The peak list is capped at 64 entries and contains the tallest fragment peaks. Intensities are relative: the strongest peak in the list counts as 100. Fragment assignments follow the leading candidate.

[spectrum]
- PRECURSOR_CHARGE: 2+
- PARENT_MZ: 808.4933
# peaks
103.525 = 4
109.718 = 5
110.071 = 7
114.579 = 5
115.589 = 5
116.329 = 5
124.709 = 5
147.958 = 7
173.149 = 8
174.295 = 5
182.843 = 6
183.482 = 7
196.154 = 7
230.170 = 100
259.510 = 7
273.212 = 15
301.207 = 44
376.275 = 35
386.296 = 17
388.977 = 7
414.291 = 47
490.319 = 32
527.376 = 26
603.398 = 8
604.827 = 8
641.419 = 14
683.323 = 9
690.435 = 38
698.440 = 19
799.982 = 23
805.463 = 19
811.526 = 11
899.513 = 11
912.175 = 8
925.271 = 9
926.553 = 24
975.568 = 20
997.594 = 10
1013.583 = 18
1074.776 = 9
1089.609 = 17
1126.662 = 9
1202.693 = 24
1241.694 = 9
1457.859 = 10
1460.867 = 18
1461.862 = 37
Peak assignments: 230.170: cleaved tag, 273.212: a1, 301.207: b1, 376.275: y1, 386.296: a2, 414.291: b2, 490.319: y2, 527.376: b3, 603.398: y3, 641.419: b4, 690.435: y4, 698.440: b5, 799.982: p-NH3^2, 805.463: y5, 811.526: b6, 926.553: b7, 975.568: y7, 1013.583: b8, 1089.609: y8, 1126.662: b9, 1202.693: y9
Putative IDs:
  [TMT6plex]-AILNGIDSINK[TMT6plex] (prob. 99%)
PTMs: a TMT 6/10/11-plex tag on the N-terminus and a TMT 6/10/11-plex tag on K11
Error: +0.6 ppm
Intensity explained: 71%
Cleavages seen: 10 of 10
Protein: Structural maintenance of chromosomes protein (SMC3, A0A8C0Z246)
Position in protein: 504-514
Organism: Canis lupus

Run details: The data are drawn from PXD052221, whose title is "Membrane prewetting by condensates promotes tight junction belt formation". The sample was sourced from Canis lupus familiaris. APEX2 biotin-phenol labelling, SP3 digestion with trypsin, TMT10plex labelling, high-pH fractionation into 6 fractions, nanoLC on Orbitrap Fusion Lumos, data-dependent acquisition. Conditions of this sample: strain: MDCK-II. Peptides were produced with trypsin as the protease. Data were collected on Orbitrap Fusion Lumos.